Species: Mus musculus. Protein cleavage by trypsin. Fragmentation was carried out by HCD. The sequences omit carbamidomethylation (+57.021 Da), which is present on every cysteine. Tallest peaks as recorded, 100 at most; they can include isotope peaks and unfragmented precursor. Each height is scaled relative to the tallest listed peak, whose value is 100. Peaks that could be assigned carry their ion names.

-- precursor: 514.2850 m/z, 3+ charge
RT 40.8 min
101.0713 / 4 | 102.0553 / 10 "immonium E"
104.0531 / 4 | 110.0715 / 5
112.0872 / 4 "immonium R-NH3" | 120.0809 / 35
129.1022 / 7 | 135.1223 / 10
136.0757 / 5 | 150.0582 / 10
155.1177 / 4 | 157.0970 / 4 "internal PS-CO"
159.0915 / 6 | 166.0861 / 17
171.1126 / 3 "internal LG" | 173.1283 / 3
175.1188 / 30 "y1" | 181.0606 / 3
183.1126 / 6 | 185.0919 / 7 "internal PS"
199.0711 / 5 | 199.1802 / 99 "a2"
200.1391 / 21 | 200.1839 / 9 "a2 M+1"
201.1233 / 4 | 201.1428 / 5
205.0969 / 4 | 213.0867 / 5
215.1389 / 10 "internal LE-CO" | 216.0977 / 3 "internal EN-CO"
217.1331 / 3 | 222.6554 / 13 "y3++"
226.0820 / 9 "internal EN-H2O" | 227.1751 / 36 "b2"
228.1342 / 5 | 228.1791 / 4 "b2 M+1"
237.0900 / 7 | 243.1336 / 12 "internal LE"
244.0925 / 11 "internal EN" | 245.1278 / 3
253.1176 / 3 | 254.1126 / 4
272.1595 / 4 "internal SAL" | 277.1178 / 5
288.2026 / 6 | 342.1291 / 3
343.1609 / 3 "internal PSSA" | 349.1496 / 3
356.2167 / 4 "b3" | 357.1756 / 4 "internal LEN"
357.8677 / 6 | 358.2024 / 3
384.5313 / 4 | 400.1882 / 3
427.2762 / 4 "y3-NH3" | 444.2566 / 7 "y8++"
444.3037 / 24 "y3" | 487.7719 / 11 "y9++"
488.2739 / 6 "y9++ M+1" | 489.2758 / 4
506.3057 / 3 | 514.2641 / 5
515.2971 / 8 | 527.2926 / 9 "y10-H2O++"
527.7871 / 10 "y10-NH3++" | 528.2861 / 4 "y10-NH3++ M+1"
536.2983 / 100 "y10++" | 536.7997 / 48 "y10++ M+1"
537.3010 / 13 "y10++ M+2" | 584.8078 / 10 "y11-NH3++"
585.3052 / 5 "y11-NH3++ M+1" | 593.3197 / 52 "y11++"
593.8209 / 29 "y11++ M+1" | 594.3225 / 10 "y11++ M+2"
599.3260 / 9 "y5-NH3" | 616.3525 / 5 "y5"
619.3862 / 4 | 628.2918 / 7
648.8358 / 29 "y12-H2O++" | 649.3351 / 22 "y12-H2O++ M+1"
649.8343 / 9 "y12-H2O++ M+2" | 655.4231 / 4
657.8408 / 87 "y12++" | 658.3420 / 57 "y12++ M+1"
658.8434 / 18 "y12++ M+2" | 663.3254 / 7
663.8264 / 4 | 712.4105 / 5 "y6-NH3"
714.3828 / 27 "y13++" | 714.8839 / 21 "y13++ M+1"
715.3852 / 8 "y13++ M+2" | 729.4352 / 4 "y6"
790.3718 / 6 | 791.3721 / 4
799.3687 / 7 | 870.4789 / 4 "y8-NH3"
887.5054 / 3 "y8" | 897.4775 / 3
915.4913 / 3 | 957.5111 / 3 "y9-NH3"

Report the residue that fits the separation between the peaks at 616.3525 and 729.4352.
The peaks are 113.0827 apart, matching leucine or isoleucine (L/I) with residue mass 113.0841.

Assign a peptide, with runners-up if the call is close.
#1 LLENPSSALGDIRR (99%)

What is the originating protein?
Cartilage intermediate layer protein 2 (Cilp2, D3Z7H8), residues 1123 to 1136.

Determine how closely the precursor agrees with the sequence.
Error -2.4 ppm vs. calculated m/z 514.2862.

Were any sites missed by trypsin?
Yes; the enzyme missed 1, after R13.